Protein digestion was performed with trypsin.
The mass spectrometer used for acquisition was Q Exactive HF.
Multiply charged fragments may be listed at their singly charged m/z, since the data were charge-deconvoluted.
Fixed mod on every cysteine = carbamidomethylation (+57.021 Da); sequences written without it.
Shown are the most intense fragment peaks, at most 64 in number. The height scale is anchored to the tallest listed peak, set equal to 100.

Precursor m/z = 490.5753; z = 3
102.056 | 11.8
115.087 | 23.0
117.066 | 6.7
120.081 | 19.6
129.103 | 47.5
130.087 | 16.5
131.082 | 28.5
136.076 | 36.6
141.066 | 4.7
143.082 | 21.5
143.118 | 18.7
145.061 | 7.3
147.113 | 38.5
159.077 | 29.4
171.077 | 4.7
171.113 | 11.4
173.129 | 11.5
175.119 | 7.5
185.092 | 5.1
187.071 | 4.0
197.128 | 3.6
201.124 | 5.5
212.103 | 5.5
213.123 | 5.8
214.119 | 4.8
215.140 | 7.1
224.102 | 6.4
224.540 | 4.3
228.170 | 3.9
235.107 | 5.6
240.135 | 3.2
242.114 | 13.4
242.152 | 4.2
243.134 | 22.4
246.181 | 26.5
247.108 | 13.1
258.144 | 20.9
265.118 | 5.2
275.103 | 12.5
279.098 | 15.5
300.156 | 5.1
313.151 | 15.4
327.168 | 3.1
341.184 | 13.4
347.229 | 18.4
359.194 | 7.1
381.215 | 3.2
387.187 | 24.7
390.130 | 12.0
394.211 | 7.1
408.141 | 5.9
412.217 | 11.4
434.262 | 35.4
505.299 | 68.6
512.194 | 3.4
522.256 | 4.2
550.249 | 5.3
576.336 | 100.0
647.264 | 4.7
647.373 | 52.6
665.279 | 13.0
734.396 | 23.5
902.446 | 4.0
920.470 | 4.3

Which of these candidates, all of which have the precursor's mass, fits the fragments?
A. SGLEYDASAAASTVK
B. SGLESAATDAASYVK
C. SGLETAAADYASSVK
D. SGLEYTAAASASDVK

Final answer: A, SGLEYDASAAASTVK. Matched b and y ions per candidate: 13 for A, 5 for B, 5 for C and 7 for D.

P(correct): 99%
What each peak is:
147.113	y1
246.181	y2
347.229	y3
434.262	y4
505.299	y5
576.336	y6
647.373	y7
920.470	y10
145.061	b2
258.144	b3
387.187	b4
550.249	b5
665.279	b6
129.103	y1-H2O
130.087	y1-NH3
228.170	y2-H2O
359.194	y8-NH3 2+
240.135	b3-H2O
647.264	b6-H2O
117.066	a2
522.256	a5
115.087	AA-CO internal
131.082	AS-CO internal
141.066	AS-H2O internal
143.082	AA internal
143.118	GL-CO internal
159.077	AS internal
171.113	GL internal
173.129	TV-CO internal
187.071	DA internal
201.124	TV internal
214.119	AAA internal
215.140	LE-CO internal
243.134	LE internal
279.098	YD internal
300.156	GLE internal
390.130	EYD-H2O internal
408.141	EYD internal
102.056	E immonium
136.076	Y immonium